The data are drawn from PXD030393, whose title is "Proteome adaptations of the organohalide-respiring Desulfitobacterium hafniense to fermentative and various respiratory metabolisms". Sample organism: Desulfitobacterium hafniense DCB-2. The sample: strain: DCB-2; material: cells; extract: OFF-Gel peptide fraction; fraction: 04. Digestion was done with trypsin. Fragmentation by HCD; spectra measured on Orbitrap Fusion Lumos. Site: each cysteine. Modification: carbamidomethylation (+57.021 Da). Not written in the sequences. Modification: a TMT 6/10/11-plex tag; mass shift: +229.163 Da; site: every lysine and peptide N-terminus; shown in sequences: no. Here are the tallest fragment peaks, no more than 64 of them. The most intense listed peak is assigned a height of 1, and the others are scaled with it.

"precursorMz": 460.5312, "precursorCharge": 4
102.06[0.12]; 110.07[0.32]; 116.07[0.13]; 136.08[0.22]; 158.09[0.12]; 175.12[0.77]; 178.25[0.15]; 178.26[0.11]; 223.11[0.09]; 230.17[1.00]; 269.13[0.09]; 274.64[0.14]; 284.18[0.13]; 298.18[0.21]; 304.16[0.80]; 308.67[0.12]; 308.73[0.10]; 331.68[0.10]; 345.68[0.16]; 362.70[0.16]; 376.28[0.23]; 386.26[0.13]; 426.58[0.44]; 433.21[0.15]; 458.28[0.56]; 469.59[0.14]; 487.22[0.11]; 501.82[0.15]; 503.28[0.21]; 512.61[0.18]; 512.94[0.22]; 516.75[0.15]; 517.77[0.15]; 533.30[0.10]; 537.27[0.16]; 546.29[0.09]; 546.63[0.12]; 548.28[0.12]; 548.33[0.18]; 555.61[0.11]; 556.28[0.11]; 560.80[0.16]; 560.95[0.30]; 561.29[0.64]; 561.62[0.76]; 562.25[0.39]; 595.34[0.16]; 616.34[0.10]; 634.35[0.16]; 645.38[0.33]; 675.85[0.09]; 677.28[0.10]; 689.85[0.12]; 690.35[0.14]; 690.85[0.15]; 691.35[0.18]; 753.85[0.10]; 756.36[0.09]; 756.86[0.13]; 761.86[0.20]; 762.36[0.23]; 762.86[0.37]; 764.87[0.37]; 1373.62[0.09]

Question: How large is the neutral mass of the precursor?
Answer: First m/z − 1.00728, then × 4: 1838.096 Da.

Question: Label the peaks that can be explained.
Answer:
immonium E	102.06
immonium H	110.07
intact tag	230.17
b3++	298.18
b4++	362.70
y1	376.28
b2	458.28
y5++	501.82
y3	548.33
b3	595.34
y4	645.38

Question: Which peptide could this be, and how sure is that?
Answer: {"LDHELKPGDK": "secure, 99%"}